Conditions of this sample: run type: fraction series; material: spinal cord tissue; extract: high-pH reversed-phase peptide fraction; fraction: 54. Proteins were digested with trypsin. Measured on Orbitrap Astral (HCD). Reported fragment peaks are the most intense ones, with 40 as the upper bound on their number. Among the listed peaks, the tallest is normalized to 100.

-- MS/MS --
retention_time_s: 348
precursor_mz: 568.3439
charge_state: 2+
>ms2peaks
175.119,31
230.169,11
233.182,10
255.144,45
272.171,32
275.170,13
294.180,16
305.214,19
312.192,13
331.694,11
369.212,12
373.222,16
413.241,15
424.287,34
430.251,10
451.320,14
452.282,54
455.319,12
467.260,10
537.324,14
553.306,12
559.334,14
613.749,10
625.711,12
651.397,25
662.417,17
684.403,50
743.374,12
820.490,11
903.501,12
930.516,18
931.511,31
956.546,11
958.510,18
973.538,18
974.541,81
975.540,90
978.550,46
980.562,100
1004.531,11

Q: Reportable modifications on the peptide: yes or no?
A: Yes, the peptide carries a TMTpro tag on the N-terminus.

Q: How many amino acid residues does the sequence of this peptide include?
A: The peptide is 7 residues long.

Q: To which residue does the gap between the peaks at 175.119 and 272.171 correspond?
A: A residue mass of 97.053, that of proline (P), matches the observed gap of 97.052.

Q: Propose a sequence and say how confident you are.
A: (tmtpro)-FPITTPR
Probability correct: 99%

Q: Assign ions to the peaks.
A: {"y(1)": 175.119, "y(2)-NH3": 255.144, "y(2)": 272.171, "y(5)^2+": 294.180, "whole tag": 305.214, "internal PIT": 312.192, "y(3)": 373.222, "internal PITT": 413.241, "a(1)": 424.287, "b(1)": 452.282, "parent-H2O^2+": 559.334, "b(3)": 662.417, "y(6)": 684.403}

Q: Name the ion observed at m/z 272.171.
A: m/z: 272.171 | Ion: y(2) | Description: the last 2 residues (PR), charge 1+

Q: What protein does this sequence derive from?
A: Hyaluronan and proteoglycan link protein 2 (HAPLN2, Q9GZV7), residues 302 to 308.